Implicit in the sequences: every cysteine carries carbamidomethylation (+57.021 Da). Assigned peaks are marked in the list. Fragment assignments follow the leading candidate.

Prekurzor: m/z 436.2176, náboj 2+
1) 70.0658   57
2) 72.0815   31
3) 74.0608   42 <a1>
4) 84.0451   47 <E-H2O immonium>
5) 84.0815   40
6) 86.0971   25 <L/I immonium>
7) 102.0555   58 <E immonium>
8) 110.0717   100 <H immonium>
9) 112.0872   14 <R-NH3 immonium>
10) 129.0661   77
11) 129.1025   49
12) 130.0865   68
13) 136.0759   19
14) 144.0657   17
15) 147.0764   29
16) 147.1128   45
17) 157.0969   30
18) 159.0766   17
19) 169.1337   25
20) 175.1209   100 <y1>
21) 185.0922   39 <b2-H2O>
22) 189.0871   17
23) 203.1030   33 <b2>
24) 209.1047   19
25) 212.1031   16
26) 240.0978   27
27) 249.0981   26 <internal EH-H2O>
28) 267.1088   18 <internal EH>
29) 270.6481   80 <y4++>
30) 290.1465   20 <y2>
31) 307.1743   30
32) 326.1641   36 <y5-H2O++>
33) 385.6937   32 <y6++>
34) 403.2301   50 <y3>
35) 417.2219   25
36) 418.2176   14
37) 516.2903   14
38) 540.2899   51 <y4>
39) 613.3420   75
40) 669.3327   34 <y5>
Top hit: TTEHLDR, firm, 99%
Modified residues: none | Molecular formula: C35H58N12O14 | Precursor error: +1.3 ppm | Share of listed intensity explained: 52% | Backbone bonds with an ion: 6 of 6 | Source protein: Methionine--tRNA ligase, cytoplasmic (mars-1, Q20970) | Protein positions: 232-238 | Protein's organism: Caenorhabditis elegans | Neutral mass: 870.421 Da

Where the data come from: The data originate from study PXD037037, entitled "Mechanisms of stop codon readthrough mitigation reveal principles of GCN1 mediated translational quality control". The study covers Caenorhabditis elegans and Homo sapiens. The digesting enzyme was trypsin. MS2 spectra: HCD, acquired on Q Exactive HF.